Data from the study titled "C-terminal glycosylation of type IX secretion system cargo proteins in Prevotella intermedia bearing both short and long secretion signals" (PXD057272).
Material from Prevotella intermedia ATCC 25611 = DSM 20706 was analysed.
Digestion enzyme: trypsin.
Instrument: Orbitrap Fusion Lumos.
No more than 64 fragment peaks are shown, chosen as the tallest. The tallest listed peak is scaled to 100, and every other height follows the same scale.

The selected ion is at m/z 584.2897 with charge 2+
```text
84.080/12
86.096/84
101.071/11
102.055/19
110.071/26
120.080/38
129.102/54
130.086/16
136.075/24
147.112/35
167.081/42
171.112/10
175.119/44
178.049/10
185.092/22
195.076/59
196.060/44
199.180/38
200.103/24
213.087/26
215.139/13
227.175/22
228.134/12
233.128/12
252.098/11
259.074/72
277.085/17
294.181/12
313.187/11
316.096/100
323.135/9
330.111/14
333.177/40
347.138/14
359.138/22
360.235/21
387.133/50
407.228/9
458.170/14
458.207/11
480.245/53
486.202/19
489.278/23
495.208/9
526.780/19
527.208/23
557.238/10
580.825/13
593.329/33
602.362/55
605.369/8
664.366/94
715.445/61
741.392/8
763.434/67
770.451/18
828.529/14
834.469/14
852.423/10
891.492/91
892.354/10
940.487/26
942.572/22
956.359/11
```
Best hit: EM[Oxidation]GAVALFGEK [confident, 99%]
Mods: oxidation on M2
Chemical formula: C51H82N12O17S
Share of listed intensity explained: 53%
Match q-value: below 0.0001
Precursor neutral mass: 1166.565 Da
Stretches of unproven order: E1-M2, G9-E10
Assigned peaks: 147.112 [y1] | 333.177 [y3] | 480.245 [y4] | 593.329 [y5] | 664.366 [y6] | 763.434 [y7] | 834.469 [y8] | 891.492 [y9] | 277.085 [b2] | 129.102 [y1-H2O] | 130.086 [y1-NH3] | 213.087 [b2-CH4SO] | 259.074 [b2-H2O] | 316.096 [b3-H2O] | 387.133 [b4-H2O] | 486.202 [b5-H2O] | 557.238 [b6-H2O] | 102.055 [a1] | 171.112 [AV internal] | 228.134 [GAV internal] | 84.080 [imm K-NH3] | 86.096 [imm L/I] | 120.080 [imm F]